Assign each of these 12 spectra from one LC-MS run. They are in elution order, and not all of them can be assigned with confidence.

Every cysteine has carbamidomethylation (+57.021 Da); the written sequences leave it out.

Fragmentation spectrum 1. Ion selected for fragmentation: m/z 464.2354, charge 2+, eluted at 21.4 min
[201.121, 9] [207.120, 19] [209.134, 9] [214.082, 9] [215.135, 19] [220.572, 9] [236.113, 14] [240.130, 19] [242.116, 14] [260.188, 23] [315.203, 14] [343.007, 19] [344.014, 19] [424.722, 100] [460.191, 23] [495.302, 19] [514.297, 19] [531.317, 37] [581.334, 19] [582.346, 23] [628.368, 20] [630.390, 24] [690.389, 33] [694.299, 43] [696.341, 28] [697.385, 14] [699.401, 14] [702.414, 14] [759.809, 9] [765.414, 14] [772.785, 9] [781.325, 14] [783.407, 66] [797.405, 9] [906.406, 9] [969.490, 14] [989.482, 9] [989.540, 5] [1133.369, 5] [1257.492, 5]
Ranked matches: unassigned
Neutral mass: 926.456 Da

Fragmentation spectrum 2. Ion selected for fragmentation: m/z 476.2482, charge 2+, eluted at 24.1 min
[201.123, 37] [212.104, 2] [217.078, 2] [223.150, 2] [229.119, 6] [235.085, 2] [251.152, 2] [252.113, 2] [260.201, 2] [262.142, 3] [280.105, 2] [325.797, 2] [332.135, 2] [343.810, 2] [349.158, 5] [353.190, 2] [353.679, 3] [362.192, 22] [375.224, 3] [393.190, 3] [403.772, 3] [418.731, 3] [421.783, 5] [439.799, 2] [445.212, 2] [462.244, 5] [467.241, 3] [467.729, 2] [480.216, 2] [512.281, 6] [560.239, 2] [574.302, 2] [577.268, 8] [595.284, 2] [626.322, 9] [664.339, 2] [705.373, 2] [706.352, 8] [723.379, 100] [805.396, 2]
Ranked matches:
  DLPNHLDK [near certain]
Chemical formula: C41H66N12O14; Neutral mass: 950.482 Da
Fragment ions: 201.123 is a2 | 212.104 is int. PN | 229.119 is b2 | 251.152 is int. HL | 262.142 is y2 | 353.190 is y6-H2O++ | 353.679 is y6-NH3++ | 362.192 is y6++ | 375.224 is y3 | 418.731 is y7++ | 462.244 is int. LPNH | 467.241 is p-H2O++ | 467.729 is p-NH3++ | 480.216 is int. NHLD | 512.281 is y4 | 560.239 is b5-NH3 | 577.268 is b5 | 626.322 is y5 | 705.373 is y6-H2O | 706.352 is y6-NH3 | 723.379 is y6 | 805.396 is b7

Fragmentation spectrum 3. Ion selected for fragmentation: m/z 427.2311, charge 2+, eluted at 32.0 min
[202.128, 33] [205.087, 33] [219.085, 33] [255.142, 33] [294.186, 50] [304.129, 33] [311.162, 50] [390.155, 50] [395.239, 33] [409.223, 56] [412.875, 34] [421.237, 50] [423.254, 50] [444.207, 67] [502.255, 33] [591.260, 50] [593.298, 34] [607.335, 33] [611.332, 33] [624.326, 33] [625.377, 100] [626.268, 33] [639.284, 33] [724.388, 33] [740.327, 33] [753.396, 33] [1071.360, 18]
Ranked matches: unidentified
Neutral mass: 852.448 Da

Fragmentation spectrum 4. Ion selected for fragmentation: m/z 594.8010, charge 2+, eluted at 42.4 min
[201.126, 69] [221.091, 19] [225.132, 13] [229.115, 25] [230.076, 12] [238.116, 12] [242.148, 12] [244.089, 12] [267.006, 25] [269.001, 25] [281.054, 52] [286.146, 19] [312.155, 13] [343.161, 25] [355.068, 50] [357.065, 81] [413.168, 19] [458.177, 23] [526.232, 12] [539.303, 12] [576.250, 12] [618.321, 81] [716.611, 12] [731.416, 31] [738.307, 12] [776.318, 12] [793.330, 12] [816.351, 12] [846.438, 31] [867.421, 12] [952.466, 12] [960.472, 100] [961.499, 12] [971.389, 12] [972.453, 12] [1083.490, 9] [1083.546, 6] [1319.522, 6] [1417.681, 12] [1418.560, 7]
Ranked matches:
  DLNDISDIQR [toss-up]
Neutral mass: 1187.587 Da
Fragment ions: 201.126 is a2 | 229.115 is b2 | 230.076 is int. ND | 242.148 is int. IQ | 286.146 is y2-NH3 | 343.161 is b3 | 618.321 is y5 | 731.416 is y6 | 846.438 is y7 | 960.472 is y8

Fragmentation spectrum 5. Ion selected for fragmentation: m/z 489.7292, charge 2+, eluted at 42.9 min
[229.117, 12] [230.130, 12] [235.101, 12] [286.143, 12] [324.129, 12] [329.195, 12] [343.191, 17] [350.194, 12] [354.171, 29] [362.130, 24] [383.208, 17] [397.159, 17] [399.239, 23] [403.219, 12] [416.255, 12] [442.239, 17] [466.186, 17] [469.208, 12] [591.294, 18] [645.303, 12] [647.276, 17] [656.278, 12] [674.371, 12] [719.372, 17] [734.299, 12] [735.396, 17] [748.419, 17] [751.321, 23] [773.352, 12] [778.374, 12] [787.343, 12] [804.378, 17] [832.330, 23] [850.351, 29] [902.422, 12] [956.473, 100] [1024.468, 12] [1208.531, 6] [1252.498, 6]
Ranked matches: unidentified
Neutral mass: 977.444 Da

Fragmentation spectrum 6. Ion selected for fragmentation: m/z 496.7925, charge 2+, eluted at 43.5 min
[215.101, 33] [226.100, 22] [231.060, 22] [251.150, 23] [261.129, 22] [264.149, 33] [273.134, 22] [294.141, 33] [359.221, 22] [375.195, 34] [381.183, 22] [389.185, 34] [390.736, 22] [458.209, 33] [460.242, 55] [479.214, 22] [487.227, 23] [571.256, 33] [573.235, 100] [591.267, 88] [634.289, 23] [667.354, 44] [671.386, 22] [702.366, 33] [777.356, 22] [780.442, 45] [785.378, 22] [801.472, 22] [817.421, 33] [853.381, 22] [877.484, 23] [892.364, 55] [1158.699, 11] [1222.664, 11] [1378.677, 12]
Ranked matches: no reliable match
Neutral mass: 991.570 Da

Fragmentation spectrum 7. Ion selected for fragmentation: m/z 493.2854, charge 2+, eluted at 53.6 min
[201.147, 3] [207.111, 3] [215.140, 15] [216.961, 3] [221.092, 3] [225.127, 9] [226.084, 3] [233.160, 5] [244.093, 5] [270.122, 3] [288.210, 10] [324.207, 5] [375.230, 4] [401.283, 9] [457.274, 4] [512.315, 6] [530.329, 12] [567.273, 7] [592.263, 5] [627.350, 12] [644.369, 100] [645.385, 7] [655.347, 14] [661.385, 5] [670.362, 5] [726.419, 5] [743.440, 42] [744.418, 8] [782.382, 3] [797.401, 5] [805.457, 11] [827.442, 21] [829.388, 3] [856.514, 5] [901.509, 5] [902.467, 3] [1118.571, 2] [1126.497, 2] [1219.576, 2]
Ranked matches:
  ELVNEILR [very likely]
Chemical formula: C43H76N12O14; Neutral mass: 984.556 Da
Fragment ions: 215.140 is a2 | 225.127 is b2-H2O | 244.093 is int. NE | 401.283 is y3 | 512.315 is y4-H2O | 530.329 is y4 | 567.273 is b5-H2O | 627.350 is y5-NH3 | 644.369 is y5 | 726.419 is y6-NH3 | 743.440 is y6 | 856.514 is y7

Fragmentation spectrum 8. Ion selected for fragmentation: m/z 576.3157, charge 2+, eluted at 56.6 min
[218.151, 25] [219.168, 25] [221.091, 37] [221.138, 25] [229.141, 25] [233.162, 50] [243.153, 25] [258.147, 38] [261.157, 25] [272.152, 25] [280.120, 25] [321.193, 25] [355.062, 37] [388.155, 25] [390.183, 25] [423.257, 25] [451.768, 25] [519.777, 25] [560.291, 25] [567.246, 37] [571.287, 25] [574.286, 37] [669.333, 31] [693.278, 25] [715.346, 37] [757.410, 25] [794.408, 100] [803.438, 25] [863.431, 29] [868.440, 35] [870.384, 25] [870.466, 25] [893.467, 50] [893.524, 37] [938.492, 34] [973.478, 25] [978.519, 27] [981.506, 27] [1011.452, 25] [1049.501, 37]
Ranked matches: unidentified
Neutral mass: 1150.617 Da

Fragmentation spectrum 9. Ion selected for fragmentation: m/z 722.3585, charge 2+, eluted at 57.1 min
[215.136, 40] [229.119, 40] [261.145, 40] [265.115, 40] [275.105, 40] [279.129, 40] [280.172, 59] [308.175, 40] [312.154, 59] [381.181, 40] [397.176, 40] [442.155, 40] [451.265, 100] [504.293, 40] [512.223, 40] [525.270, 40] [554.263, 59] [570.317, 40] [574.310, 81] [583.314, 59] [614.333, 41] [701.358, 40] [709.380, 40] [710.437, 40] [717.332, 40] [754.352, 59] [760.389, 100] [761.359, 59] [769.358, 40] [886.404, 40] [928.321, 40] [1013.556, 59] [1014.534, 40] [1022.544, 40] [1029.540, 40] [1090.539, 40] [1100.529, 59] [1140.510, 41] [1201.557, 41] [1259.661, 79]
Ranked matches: unassigned
Neutral mass: 1442.702 Da

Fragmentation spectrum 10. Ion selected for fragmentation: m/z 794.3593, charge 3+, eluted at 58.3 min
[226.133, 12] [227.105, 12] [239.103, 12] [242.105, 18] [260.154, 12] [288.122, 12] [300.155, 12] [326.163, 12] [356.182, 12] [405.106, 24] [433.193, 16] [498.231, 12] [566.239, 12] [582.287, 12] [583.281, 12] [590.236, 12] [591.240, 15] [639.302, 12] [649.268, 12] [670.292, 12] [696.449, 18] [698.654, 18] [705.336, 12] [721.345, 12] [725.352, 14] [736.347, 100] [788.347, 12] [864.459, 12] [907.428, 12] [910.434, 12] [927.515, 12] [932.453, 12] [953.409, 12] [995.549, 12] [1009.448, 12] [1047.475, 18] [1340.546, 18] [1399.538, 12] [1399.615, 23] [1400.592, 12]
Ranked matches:
  DATPEVQQICDEMKPYAEEK [very likely]
Chemical formula: C100H157N25O38S2; Neutral mass: 2380.056 Da
Fragment ions: 288.122 is b3 | 405.106 is int. CDE | 582.287 is int. PEVQQ | 639.302 is y5 | 698.654 is y17+++ | 736.347 is y6 | 788.347 is p-H2O+++ | 864.459 is y7 | 953.409 is b16++ | 1047.475 is y17++

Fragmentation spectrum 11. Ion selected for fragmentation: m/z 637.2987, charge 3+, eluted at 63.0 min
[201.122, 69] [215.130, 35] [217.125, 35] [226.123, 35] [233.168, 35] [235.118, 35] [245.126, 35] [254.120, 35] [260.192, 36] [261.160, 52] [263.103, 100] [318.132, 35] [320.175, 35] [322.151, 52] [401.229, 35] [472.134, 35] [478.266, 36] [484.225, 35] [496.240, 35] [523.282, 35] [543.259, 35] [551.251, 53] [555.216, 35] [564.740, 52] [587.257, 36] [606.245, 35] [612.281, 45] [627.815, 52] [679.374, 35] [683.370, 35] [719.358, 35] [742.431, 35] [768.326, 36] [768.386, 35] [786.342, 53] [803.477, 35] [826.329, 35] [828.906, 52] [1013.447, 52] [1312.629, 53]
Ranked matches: unassigned
Neutral mass: 1908.874 Da

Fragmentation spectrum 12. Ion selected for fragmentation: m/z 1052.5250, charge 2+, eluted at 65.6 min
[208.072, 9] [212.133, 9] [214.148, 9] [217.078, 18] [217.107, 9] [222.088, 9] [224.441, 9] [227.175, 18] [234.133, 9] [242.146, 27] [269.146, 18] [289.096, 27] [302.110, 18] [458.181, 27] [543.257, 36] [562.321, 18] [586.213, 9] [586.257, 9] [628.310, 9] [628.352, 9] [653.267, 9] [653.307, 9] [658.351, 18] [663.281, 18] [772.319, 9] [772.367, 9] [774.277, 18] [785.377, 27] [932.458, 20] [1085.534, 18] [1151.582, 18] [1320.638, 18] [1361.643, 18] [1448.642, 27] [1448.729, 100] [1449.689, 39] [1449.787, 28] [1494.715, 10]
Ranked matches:
  LQWDIPAECQSTIQSSLK [very likely]
Chemical formula: C91H146N24O31S; Neutral mass: 2103.035 Da
Fragment ions: 242.146 is b2 | 543.257 is b4 | 562.321 is y5 | 1151.582 is y10 | 1448.729 is y13

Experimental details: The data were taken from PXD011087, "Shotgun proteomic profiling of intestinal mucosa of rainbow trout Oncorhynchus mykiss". Sample: Oncorhynchus mykiss. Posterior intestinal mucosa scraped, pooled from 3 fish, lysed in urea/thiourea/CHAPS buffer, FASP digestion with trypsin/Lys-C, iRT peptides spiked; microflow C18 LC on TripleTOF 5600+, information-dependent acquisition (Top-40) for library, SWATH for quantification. Sample details: material: posterior intestinal mucosa; treatment: Yersinia ruckeri biotype 1 (CSF007-82) bath exposure; time: 3 days post exposure; extract: FASP tryptic digest. The digest was prepared with trypsin. Note that the instrument was TripleTOF 5600.